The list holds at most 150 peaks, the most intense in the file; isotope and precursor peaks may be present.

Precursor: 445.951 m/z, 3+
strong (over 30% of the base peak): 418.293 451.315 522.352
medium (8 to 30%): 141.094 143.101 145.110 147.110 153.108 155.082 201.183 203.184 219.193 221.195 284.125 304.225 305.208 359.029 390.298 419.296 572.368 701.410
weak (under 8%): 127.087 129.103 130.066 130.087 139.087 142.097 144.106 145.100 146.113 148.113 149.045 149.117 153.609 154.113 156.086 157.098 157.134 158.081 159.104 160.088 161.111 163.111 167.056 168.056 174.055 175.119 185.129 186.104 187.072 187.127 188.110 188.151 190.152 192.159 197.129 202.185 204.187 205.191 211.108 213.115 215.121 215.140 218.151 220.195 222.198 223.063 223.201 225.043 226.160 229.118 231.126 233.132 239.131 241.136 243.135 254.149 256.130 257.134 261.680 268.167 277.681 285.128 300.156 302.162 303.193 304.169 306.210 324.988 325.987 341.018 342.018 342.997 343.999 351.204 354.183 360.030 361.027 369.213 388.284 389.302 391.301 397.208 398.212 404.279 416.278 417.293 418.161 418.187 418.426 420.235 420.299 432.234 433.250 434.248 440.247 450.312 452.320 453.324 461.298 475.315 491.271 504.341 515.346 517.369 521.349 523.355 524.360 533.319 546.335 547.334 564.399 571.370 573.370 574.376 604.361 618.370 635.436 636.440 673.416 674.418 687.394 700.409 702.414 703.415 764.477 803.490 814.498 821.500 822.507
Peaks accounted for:
mz,ion
451.32,y1
226.16,y1^2+
522.35,y2
261.68,y2^2+
635.44,y3
764.48,y4
821.50,y5
418.29,b1
515.35,b2
572.37,b3
701.41,b4
814.50,b5
504.34,y2-18
803.49,y5-18
390.30,a1
673.42,a4
284.13,int(PGE)
300.16,int(GEL)
397.21,int(PGEL)
285.13,int(PGE) 13C
391.30,a1 13C
398.21,int(PGEL) 13C
419.30,b1 13C
420.30,b1 13C2
452.32,y1 13C
453.32,y1 13C2
523.36,y2 13C
524.36,y2 13C2
573.37,b3 13C
574.38,b3 13C2
636.44,y3 13C
674.42,a4 13C
702.41,b4 13C
703.42,b4 13C2
822.51,y5 13C
Putative IDs:
1. [+304.2054]-LPGELAK[+304.2054] 0.99
PTMs: an iTRAQ 8-plex tag on the N-terminus and an iTRAQ 8-plex tag on K7 | Formula: C47[13C]14H106N14[15N]2O16 | Calculated monoisotopic mass: 1334.8383 Da | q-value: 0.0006 | Termini: one end was not made by the enzyme | Residues whose order the peaks leave open: none

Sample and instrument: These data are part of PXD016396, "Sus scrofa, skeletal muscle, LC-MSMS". Sample: Sus scrofa domesticus. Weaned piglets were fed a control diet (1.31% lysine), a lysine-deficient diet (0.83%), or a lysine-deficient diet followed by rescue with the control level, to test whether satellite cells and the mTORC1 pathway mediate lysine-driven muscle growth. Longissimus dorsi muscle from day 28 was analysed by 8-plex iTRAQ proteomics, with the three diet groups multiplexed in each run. Experimental condition: run type: fraction series; strain: Duroc x Landrace x Large White crossbred; material: longissimus dorsi skeletal muscle; multiplexed diets: control (1.31% lysine), lysine deficiency (0.83% lysine), lysine rescue, pooled reference; fraction: 14. Enzymatic digestion was performed using trypsin. MS2 spectra: HCD, acquired on Orbitrap Fusion.